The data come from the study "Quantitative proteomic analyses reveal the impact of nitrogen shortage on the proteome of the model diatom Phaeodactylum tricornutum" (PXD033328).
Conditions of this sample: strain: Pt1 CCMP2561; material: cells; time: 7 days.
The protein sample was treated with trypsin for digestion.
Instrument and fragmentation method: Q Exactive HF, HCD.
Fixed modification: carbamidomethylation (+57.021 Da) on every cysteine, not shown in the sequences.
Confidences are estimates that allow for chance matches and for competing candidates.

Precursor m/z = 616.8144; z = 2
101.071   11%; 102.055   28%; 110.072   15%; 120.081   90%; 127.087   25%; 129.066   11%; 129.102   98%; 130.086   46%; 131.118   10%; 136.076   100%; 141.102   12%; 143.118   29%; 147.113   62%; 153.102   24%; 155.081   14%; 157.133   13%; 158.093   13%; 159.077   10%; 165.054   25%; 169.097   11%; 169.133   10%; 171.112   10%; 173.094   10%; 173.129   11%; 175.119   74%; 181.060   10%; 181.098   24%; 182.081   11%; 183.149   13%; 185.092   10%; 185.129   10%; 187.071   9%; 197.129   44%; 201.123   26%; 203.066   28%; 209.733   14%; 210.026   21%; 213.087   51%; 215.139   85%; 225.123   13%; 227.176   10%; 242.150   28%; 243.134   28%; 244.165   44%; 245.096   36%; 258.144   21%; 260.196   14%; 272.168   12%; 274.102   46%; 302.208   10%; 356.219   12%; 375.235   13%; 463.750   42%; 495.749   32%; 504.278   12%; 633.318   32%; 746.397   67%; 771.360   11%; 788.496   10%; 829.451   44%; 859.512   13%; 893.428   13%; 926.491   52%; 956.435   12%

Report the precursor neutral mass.
1231.614 Da [(m/z − 1.00728) × 2].

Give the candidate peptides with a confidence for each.
* EIPM(+15.99)LEEISR - firm, 99%

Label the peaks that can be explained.
a2 215.139
y1 175.119
y6 746.397
y8-CH4SO 926.491
y8-CH4SO++ 463.750
y5 633.318
y8++ 495.749
b2 243.134
a1 102.055
y7 893.428
b2-H2O 225.123
y1-NH3 158.093
y3 375.235
y4 504.278

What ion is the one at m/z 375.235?
The annotation at m/z 375.235 is y3, which stands for the last 3 residues (ISR), charge 1+.

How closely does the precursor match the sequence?
Using the theoretical m/z of 616.8132, one obtains an error of +2.0 ppm.

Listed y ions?
y1, y3, y4, y5, y6, y7 and y8.